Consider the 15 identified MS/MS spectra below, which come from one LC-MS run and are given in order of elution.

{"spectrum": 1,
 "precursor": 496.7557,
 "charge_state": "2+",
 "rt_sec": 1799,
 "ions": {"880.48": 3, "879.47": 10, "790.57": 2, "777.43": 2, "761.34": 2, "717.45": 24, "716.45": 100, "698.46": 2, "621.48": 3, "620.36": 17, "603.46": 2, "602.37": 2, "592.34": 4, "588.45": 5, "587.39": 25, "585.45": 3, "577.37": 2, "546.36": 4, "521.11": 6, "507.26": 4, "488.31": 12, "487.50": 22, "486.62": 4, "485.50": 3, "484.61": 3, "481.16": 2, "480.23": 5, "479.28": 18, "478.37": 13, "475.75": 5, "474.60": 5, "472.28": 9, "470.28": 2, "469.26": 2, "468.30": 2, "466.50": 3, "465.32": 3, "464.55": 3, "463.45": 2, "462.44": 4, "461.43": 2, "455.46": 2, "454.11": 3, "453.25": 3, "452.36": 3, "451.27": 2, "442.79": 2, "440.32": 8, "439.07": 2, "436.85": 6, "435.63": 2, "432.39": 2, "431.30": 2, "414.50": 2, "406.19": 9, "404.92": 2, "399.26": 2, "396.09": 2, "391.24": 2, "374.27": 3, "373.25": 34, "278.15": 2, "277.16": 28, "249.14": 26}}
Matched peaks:
y3: 373.25
y4: 472.28
y5: 587.39
y6: 716.45
y7: 879.47
y7^2+: 440.32
b2: 277.16
b3: 406.19
b5: 620.36
b5-18: 602.37
a2: 249.14
a5: 592.34
y3 isotope: 374.27
y5 isotope: 588.45
b5 isotope: 621.48
y7 isotope: 880.48
Ranking: {"IYEDVPTR": 0.99}
Calculated monoisotopic mass: 991.4975 Da

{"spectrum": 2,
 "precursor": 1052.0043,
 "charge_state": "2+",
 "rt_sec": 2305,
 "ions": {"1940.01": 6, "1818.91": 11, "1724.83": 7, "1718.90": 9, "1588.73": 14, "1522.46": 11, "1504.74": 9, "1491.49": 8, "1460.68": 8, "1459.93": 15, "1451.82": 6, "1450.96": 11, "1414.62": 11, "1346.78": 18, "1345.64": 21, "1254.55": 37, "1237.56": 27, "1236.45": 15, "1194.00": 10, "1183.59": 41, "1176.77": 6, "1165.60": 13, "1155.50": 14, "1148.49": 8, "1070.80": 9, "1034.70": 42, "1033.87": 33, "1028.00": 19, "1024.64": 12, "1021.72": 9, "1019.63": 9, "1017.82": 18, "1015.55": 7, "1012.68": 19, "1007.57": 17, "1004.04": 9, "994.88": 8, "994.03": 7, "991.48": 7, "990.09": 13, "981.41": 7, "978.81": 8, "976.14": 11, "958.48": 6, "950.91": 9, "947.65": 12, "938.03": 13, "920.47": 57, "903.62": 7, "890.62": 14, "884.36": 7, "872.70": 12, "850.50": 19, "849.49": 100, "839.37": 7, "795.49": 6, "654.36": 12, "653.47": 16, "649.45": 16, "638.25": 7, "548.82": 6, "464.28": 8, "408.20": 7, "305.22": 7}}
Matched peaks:
y3: 305.22
y6: 653.47
y8: 849.49
y9: 920.47
y10: 1019.63
y13: 1345.64
y14: 1459.93
y15: 1588.73
y17: 1818.91
b11: 1183.59
b12: 1254.55
y9-17: 903.62
y19-18^2+: 1007.57
b11-18: 1165.60
b12-18: 1236.45
b12-17: 1237.56
b15-17: 1504.74
b19-17: 1940.01
a11: 1155.50
y8 isotope: 850.50
y13 isotope: 1346.78
Ranking: {"AVNTEENPDNVAPVAYNGTK": 0.90}
Calculated monoisotopic mass: 2101.9916 Da

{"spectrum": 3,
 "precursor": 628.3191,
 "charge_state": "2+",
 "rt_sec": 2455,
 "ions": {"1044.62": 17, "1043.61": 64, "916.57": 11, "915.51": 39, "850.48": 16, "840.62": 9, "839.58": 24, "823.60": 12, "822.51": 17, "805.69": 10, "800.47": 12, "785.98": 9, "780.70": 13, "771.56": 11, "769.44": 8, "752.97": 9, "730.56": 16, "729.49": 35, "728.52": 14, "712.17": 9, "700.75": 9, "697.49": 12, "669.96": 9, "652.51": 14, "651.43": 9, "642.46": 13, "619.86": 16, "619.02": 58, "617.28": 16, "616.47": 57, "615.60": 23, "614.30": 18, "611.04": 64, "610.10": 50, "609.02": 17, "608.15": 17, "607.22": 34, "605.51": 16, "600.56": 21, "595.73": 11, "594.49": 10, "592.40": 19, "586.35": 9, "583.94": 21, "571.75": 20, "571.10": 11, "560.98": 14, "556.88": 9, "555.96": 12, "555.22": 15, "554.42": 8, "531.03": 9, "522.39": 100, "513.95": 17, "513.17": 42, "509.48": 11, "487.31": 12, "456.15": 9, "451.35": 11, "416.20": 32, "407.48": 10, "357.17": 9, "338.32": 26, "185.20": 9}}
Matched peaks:
y2: 338.32
y3: 451.35
y4: 614.30
y5: 729.49
y6: 800.47
y7: 915.51
y8: 1043.61
y8^2+: 522.39
b6: 642.46
a2: 185.20
p-18^2+: 619.02
y5 isotope: 730.56
y7 isotope: 916.57
y8 isotope: 1044.62
Ranking: {"IVQDADYIYR": 0.99}
Calculated monoisotopic mass: 1254.6245 Da

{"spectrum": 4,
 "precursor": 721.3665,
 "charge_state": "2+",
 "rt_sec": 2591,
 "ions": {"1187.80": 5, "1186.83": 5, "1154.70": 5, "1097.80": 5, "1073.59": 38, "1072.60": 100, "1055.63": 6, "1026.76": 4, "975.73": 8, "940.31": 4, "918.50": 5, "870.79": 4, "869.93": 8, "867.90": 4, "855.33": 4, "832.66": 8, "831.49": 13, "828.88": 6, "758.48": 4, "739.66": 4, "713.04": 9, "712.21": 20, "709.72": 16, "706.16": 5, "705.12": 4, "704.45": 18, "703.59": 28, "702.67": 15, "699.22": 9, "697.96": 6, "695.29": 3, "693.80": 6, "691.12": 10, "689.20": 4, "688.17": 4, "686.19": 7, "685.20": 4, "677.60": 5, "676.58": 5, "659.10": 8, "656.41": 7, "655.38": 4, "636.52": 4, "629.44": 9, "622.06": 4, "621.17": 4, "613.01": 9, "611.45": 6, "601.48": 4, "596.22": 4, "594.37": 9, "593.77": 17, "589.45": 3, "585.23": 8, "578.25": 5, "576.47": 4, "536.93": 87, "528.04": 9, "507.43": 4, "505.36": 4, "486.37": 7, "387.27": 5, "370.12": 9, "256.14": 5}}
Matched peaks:
y3: 387.27
y4: 486.37
y5: 601.48
y7: 831.49
y8: 918.50
y10: 1072.60
y10^2+: 536.93
y11^2+: 593.77
y12^2+: 629.44
b3: 256.14
b4: 370.12
b7: 611.45
b12: 1154.70
y10-18^2+: 528.04
b6-17: 507.43
b7-17: 594.37
p-18^2+: 712.21
y7 isotope: 832.66
y10 isotope: 1073.59
Ranking: {"ALANPGSDDDVVLR": 0.99}
Calculated monoisotopic mass: 1440.7209 Da

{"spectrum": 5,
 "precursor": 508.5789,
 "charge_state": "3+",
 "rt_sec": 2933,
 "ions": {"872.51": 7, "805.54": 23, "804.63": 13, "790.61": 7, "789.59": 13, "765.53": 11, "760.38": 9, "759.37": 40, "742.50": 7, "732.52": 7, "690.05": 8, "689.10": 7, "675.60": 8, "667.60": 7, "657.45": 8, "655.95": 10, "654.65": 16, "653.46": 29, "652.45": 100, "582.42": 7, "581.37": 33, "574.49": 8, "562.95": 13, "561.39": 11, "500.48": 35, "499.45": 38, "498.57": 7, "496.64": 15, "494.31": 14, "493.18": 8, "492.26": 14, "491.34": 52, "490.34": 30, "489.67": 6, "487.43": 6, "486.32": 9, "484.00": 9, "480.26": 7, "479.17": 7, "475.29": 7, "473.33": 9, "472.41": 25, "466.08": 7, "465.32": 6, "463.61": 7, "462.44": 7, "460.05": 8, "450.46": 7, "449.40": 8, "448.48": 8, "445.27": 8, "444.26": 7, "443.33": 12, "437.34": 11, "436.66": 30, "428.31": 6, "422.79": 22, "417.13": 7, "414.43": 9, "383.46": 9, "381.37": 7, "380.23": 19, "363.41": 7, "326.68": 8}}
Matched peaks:
y5: 581.37
y6: 652.45
y7: 765.53
y7^2+: 383.46
b4: 417.13
b7: 759.37
b7^2+: 380.23
b8: 872.51
b8^2+: 436.66
b9^2+: 472.41
y5 isotope: 582.42
y6 isotope: 653.46
b7 isotope: 760.38
Ranking: {"SAEEVNEIAAEYAK": 0.90}
Calculated monoisotopic mass: 1522.7151 Da

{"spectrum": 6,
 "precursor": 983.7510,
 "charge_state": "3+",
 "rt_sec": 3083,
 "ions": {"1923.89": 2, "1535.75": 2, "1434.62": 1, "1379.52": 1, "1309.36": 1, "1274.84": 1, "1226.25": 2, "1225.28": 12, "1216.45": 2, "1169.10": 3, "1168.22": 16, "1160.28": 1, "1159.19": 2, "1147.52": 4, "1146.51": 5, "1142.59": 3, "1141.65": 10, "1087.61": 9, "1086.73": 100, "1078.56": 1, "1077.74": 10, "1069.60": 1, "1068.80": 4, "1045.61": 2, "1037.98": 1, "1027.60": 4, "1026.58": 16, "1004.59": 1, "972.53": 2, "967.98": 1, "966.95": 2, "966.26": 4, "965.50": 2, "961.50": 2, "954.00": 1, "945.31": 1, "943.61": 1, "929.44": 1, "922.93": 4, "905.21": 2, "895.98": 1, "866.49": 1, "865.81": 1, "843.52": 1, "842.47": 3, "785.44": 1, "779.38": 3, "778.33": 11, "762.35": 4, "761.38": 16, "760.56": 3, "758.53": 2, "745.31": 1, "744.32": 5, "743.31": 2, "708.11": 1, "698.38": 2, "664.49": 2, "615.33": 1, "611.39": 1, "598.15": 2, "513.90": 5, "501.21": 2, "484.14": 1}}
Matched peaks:
y6: 698.38
y8: 842.47
y10: 1026.58
y10^2+: 513.90
y11: 1141.65
y12^2+: 664.49
y17^2+: 922.93
y20^2+: 1086.73
y21^2+: 1168.22
y22^2+: 1225.28
b5: 501.21
b7: 778.33
b13: 1434.62
b17: 1923.89
y20-18^2+: 1077.74
y21-18^2+: 1159.19
b6-17: 598.15
b7-17: 761.38
b7-17 isotope: 762.35
b7 isotope: 779.38
y8 isotope: 843.52
y10 isotope: 1027.60
y11 isotope: 1142.59
Ranking: {"GDDNVNYPETNNTTSWDPSGSSTYTAR": 0.99}
Calculated monoisotopic mass: 2948.2333 Da

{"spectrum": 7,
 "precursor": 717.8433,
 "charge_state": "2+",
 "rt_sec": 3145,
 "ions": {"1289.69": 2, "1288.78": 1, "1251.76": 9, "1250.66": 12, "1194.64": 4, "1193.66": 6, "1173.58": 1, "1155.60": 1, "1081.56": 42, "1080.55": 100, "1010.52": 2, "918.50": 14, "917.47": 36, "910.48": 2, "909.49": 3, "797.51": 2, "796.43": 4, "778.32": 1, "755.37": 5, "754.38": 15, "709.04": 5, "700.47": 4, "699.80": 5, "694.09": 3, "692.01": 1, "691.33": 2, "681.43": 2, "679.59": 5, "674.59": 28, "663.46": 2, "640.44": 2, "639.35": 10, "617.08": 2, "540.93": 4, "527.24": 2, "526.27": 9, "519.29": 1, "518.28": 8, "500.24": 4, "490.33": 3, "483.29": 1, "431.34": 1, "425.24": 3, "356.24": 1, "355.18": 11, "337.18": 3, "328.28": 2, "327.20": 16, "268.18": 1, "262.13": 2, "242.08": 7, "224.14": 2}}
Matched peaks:
y2: 262.13
y3: 425.24
y4: 526.27
y5: 639.35
y6: 754.38
y7: 917.47
y8: 1080.55
y8^2+: 540.93
y9: 1193.66
y10: 1250.66
y11^2+: 674.59
b3: 242.08
b4: 355.18
b5: 518.28
b6: 681.43
b7: 796.43
b8: 909.49
b9: 1010.52
b10: 1173.58
b3-18: 224.14
b4-18: 337.18
b5-18: 500.24
b6-18: 663.46
b7-18: 778.32
b10-18: 1155.60
a4: 327.20
a5: 490.33
p-18^2+: 709.04
b4 isotope: 356.24
b5 isotope: 519.29
y4 isotope: 527.24
y5 isotope: 640.44
y6 isotope: 755.37
b7 isotope: 797.51
b8 isotope: 910.48
y7 isotope: 918.50
y8 isotope: 1081.56
y9 isotope: 1194.64
y10 isotope: 1251.76
Ranking: {"SPGIYYDITYDK": 0.99}
Calculated monoisotopic mass: 1433.6715 Da

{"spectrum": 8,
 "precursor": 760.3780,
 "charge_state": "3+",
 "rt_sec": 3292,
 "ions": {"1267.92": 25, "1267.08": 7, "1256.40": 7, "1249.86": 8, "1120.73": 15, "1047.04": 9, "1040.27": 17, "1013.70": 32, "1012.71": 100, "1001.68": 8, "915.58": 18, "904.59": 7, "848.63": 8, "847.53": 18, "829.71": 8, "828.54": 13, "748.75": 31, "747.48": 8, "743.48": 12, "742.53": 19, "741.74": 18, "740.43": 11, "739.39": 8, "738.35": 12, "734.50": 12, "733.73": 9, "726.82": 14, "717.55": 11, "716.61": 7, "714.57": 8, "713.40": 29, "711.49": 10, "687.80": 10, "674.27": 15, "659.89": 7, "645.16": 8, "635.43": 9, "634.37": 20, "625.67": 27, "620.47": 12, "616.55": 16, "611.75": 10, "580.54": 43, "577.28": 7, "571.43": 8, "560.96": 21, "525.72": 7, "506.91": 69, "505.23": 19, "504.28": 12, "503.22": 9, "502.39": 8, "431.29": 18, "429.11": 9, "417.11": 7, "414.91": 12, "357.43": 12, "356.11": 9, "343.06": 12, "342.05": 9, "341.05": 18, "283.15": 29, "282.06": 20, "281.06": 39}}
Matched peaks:
y5: 616.55
y6: 713.40
y6^2+: 357.43
y7: 828.54
y7^2+: 414.91
y8: 915.58
y9: 1012.71
y9^2+: 506.91
y10^2+: 580.54
y18^2+: 1040.27
b6: 734.50
b7: 847.53
b8: 904.59
b10: 1120.73
b10^2+: 560.96
b11: 1267.92
b11^2+: 634.37
b13^2+: 726.82
y10-18^2+: 571.43
b6-18: 716.61
b11-18: 1249.86
b11-18^2+: 625.67
b18-18^2+: 1001.68
y6 isotope: 714.57
y7 isotope: 829.71
b7 isotope: 848.63
y9 isotope: 1013.70
Ranking: {"AEYKNQLGTDFPSDPVEQLK": 0.99}
Calculated monoisotopic mass: 2278.1117 Da

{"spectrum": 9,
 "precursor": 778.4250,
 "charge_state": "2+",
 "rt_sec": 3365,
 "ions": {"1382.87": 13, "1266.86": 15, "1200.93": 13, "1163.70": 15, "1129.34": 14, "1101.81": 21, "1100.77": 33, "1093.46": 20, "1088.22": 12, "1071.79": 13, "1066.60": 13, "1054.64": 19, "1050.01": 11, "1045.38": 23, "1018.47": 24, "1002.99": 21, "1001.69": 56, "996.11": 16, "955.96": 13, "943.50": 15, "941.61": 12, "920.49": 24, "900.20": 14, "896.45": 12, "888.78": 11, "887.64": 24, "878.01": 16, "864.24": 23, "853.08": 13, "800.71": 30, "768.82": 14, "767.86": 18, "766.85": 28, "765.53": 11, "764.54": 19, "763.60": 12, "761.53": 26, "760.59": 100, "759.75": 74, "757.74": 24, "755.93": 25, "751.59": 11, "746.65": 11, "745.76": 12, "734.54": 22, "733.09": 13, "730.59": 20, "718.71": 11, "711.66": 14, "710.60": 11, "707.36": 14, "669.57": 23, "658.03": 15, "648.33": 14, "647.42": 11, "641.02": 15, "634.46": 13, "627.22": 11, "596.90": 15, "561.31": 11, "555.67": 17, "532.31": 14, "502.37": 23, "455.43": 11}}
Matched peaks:
y4: 502.37
y7: 800.71
y8: 887.64
y9: 1001.69
y10: 1100.77
b10: 941.61
b11: 1054.64
b13: 1266.86
b7 or y6-17: 669.57
y8 isotope: 888.78
y10 isotope: 1101.81
Ranking: {"AGDIVVNSNALLVDR": 0.99}
Calculated monoisotopic mass: 1554.8366 Da

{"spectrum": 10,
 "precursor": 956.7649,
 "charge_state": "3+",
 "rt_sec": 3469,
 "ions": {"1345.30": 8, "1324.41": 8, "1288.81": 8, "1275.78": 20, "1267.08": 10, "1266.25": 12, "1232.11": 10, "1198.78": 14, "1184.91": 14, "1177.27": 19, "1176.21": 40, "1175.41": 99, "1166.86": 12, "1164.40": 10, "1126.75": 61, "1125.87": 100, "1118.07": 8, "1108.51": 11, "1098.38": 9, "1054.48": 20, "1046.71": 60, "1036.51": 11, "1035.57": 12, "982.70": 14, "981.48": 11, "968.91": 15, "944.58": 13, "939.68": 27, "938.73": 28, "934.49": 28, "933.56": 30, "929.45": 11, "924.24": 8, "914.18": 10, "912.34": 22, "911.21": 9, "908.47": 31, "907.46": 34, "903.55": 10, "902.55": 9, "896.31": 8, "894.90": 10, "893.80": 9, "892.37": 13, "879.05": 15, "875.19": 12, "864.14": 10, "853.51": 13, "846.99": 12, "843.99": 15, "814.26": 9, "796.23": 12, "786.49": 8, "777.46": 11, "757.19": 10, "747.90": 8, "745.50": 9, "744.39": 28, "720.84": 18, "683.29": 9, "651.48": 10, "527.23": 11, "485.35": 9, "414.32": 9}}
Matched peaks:
y5: 744.39
y6: 907.46
y7: 1035.57
y8: 1164.40
y15^2+: 968.91
y16^2+: 1046.71
y18^2+: 1125.87
y19^2+: 1175.41
b8: 777.46
b9: 933.56
b18^2+: 981.48
b21^2+: 1184.91
b22^2+ or y21-18^2+: 1266.25
y5 isotope: 745.50
Ranking: {"GDM(+15.99)SLVGTRPPTEAEFEQYNEYYR": 0.90}
Calculated monoisotopic mass: 2867.2708 Da

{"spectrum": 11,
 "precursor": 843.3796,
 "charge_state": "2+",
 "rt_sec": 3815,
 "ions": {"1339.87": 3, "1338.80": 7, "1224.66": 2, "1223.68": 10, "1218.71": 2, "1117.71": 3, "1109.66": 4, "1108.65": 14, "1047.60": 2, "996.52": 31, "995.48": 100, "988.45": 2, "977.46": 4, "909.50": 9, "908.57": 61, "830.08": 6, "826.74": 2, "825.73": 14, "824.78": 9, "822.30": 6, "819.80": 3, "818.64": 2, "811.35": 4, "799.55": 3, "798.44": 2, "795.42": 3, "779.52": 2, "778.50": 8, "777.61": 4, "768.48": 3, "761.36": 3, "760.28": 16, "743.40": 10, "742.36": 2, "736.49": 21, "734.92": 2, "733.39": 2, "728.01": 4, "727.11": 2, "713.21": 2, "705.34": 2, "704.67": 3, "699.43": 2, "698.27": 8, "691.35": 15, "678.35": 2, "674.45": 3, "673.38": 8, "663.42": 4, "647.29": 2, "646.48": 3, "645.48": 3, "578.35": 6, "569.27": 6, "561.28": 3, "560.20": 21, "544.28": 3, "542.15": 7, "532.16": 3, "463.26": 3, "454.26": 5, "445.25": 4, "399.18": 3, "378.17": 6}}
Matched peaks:
y4: 454.26
y5: 569.27
y6: 698.27
y7: 811.35
y8: 908.57
y9: 995.48
y10: 1108.65
y11: 1223.68
y12: 1338.80
y13^2+: 743.40
b4: 463.26
b5: 578.35
b6: 691.35
b7: 778.50
b9: 988.45
b10: 1117.71
y9-18: 977.46
b4-18: 445.25
b5-18: 560.20
b6-18: 673.38
b7-18: 760.28
a6: 663.42
b5-18 isotope: 561.28
b6-18 isotope: 674.45
y6 isotope: 699.43
b7-18 isotope: 761.36
b7 isotope: 779.52
y8 isotope: 909.50
y9 isotope: 996.52
y10 isotope: 1109.66
y11 isotope: 1224.66
y12 isotope: 1339.87
Ranking: {"EAFDDISPIEDYSGK": 0.99}
Calculated monoisotopic mass: 1684.7468 Da

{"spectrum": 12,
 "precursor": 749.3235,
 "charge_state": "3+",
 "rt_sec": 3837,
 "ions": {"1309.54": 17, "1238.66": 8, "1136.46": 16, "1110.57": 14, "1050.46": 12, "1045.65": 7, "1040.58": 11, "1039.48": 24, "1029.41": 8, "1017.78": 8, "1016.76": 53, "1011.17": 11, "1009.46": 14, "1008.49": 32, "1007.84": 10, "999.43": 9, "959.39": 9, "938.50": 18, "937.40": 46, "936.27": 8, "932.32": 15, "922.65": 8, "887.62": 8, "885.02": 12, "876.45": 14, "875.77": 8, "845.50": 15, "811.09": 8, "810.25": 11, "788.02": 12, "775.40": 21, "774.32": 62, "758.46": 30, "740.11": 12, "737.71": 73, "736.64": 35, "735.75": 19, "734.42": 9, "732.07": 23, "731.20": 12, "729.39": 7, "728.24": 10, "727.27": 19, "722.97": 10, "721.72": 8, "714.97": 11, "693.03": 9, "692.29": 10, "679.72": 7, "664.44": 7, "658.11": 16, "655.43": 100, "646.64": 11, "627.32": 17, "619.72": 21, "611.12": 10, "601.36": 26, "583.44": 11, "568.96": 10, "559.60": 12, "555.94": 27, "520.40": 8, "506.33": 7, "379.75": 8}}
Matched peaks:
y5: 627.32
y6: 774.32
y7: 937.40
y8: 1008.49
y9: 1136.46
y9^2+: 568.96
b7: 729.39
b8: 876.45
b9: 1039.48
b9^2+: 520.40
b10: 1110.57
b10^2+: 555.94
b11: 1238.66
b11^2+: 619.72
b12: 1309.54
b12^2+: 655.43
b13^2+: 736.64
b18^2+: 1050.46
y6 isotope: 775.40
y7 isotope: 938.50
y8 isotope: 1009.46
b9 isotope: 1040.58
Ranking: {"IIGDNTDM(+15.99)YAQAYFDYDSK": 0.90}
Calculated monoisotopic mass: 2244.9521 Da

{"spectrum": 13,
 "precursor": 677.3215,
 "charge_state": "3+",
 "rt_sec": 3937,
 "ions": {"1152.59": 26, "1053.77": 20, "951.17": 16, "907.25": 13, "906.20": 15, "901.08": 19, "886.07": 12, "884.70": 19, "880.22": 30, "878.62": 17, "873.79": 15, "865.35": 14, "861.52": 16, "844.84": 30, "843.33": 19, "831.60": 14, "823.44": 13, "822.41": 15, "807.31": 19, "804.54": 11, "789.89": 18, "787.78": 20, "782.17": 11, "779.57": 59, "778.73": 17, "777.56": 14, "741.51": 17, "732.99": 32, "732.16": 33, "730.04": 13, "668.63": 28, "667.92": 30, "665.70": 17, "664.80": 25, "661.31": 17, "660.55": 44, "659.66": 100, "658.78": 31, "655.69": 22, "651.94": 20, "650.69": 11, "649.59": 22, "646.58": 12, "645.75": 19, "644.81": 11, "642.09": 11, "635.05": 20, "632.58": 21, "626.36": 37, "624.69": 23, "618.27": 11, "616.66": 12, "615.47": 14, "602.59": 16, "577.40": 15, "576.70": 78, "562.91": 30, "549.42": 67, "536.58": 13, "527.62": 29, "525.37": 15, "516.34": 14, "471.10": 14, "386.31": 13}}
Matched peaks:
y3: 386.31
y4: 549.42
y6: 779.57
y7: 878.62
y9^2+: 562.91
b6: 777.56
b8: 1053.77
b8^2+: 527.62
b9: 1152.59
b9^2+: 576.70
b10^2+: 626.36
b12^2+: 741.51
b14^2+: 880.22
b11-18^2+: 667.92
Ranking: {"YQDQEIEFVVTEYNPR": 0.90}
Calculated monoisotopic mass: 2028.9429 Da

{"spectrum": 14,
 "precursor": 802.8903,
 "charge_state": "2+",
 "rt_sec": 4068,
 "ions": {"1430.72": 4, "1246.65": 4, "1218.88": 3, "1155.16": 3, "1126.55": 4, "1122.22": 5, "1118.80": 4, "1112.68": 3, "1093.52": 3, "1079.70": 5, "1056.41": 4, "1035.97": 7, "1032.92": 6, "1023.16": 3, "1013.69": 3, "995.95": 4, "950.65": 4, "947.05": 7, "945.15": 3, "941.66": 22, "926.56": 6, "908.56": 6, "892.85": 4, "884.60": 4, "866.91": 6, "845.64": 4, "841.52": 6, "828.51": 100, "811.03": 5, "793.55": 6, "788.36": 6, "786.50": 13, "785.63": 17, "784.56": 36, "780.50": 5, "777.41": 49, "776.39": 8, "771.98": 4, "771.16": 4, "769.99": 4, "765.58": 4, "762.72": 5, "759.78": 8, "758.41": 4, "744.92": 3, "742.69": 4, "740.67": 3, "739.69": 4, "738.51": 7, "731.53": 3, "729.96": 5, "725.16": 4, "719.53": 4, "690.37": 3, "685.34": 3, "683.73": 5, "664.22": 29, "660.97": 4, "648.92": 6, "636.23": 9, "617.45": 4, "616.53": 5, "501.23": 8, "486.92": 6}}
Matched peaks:
y6: 731.53
y7: 828.51
y8: 941.66
b5: 501.23
b6: 664.22
b7: 777.41
b11: 1246.65
b13: 1430.72
a6: 636.23
Ranking: {"(-17.03)-QQFGGYLPENELAR": 0.99}
Calculated monoisotopic mass: 1603.7631 Da

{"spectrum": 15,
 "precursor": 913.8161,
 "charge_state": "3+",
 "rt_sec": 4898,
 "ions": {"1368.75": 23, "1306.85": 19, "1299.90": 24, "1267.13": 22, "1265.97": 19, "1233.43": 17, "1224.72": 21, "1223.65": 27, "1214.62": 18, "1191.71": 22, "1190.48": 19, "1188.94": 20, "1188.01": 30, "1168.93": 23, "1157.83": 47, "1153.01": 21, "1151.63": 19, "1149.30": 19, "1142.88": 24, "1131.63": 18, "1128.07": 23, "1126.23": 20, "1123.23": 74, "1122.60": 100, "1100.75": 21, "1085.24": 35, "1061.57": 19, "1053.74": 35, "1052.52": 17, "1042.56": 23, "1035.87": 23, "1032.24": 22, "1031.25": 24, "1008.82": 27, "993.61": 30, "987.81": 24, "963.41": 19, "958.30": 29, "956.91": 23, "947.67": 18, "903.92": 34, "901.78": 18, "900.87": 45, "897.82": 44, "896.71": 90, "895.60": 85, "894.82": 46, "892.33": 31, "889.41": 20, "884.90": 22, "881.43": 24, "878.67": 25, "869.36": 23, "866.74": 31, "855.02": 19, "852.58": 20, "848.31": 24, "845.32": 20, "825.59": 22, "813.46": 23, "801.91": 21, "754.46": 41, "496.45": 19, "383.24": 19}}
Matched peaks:
y6: 754.46
y7: 825.59
y9: 1053.74
y10: 1153.01
y11: 1299.90
y20^2+: 1122.60
b5: 496.45
b9: 866.74
b18^2+: 958.30
b19^2+: 993.61
b21^2+: 1131.63
b22^2+: 1188.01
b23^2+: 1223.65
y22^2+ or b23-18^2+: 1214.62
Ranking: {"VIVLAPSSVQEMADFVDLAFELAFK": 0.90}
Calculated monoisotopic mass: 2738.4241 Da

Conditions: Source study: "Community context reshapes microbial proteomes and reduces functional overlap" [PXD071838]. Seven gut bacterial species were grown in YCFA medium with wheat straw fiber or fructose as single cultures, pairwise cultures and four-member consortia to test how community partners reshape each species' proteome. Cell pellets and culture supernatants were profiled by GeLC-MS/MS or fractionated shotgun proteomics. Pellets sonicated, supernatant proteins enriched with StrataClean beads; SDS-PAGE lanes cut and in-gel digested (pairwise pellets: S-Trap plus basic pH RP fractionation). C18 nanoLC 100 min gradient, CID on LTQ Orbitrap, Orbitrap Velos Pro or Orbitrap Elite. Protease: trypsin. Ions fragmented via CID. Fragment tolerance: 0.5 m/z.